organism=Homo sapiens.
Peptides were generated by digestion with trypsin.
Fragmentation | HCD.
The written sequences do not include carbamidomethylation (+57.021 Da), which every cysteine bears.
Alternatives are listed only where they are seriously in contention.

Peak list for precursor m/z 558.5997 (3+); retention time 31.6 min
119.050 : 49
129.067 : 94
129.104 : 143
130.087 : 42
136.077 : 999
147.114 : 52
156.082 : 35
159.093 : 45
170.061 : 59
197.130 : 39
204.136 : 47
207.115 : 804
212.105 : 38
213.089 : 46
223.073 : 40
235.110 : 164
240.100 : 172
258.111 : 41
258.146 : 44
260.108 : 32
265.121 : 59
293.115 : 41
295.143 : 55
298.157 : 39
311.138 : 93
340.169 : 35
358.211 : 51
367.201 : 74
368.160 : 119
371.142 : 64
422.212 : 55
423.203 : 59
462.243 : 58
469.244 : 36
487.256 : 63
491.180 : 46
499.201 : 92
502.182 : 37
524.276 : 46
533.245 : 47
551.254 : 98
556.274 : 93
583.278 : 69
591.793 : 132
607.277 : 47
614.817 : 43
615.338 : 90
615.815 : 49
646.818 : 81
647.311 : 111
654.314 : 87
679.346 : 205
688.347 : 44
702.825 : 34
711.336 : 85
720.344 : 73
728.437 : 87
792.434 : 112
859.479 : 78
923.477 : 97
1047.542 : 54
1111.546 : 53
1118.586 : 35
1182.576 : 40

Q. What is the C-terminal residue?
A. K, lysine.

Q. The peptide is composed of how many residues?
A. It has 14 residues.

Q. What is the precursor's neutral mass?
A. 1672.777 Da, i.e. (m/z − 1.00728) × 3.

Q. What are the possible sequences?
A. AYEQAGMMLKEM[Oxidation]QK (confidence 0.99)

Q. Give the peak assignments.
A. y1 (147.11), y3 (422.21), y4 (551.25), y5 (679.35), y6 (792.43), y7 (923.48), y7^2+ (462.24), y9 (1111.55), y9^2+ (556.27), y10 (1182.58), y10^2+ (591.79), y12^2+ (720.34), b2 (235.11), y1-18 (129.10), y1-17 (130.09), y2-17 (258.15), y3-64 (358.21), y4-64 (487.26), y4-18 (533.25), y6-64 (728.44), y7-64 (859.48), y9-64 (1047.54), y9-64^2+ (524.28), y10-64 (1118.59), y10-17^2+ (583.28), y11-18^2+ (646.82), y11-17^2+ (647.31), y12-64^2+ (688.35), y12-18^2+ (711.34), a2 (207.12), int(AG) (129.07), int(EQ-18) (240.10), int(EQ) (258.11), int(AGM) (260.11), int(YE-28) (265.12), int(YE) (293.12), immonium Y (136.08)

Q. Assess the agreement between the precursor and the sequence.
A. By calculation the m/z is 558.5947, which means an error of +8.9 ppm.

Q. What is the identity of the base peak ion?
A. The peak at m/z 136.077 comes from immonium Y, that is, the immonium ion of tyrosine.